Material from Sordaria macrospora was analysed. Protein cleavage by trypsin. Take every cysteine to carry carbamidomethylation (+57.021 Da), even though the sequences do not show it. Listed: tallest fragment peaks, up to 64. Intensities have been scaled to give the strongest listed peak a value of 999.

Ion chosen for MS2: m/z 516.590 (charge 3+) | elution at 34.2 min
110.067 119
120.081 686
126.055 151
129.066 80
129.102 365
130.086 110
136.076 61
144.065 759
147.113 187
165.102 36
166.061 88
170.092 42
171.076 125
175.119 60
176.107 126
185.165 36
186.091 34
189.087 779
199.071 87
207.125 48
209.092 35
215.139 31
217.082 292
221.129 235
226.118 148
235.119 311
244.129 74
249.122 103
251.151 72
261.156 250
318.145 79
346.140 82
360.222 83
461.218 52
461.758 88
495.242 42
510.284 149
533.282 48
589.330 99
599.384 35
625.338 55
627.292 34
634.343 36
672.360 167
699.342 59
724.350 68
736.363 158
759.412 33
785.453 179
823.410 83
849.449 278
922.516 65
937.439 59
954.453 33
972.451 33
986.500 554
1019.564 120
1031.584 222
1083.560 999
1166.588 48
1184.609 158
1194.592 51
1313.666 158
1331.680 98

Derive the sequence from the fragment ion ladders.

Taking the precursor at m/z 516.590 with its charge of 3+, we get a neutral mass of 1546.748 Da.

y series from the C-terminal end, starting value H2O + H+ (19.018):
y1 147.113: +128.095 = K
y2 261.156: +114.043 = N
y3 360.222: +99.066 = V
y5 589.330: +229.108 = a gap that may be Q + T (this step gives no order)
y6 736.363: +147.033 = M(+15.99)
y7 849.449: +113.086 = L/I
y8 986.500: +137.051 = H
y9 1083.560: +97.060 = P
y10 1184.609: +101.049 = T
y11 1331.680: +147.071 = F
Delta (MH+ - last y): 216.08 = a gap that may be D + T, or E + S (this step gives no order)

Result: <216.08>FTPHLM(+15.99)<229.108>VNK, incomplete where a mass is shown. Each L may be isoleucine.

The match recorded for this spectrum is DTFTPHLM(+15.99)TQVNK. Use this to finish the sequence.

Gap 216.08 -> DT (216.075)
Gap 229.108 -> TQ (229.106)
Whole peptide: calculated 1546.745 Da, measured 1546.748.

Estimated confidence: 99%
Peak assignments:
147.113 y1
261.156 y2
360.222 y3
589.330 y5
736.363 y6
849.449 y7
986.500 y8
1083.560 y9
1184.609 y10
1331.680 y11
217.082 b2
129.102 y1-H2O
130.086 y1-NH3
244.129 y2-NH3
785.453 y7-CH4SO
1019.564 y9-CH4SO
533.282 y9-H2O 2+
1166.588 y10-H2O
1313.666 y11-H2O
199.071 b2-H2O
346.140 b3-H2O
189.087 a2
207.125 int. PH-CO
221.129 int. TF-CO
235.119 int. PH
249.122 int. TF
251.151 int. HL
120.081 immonium F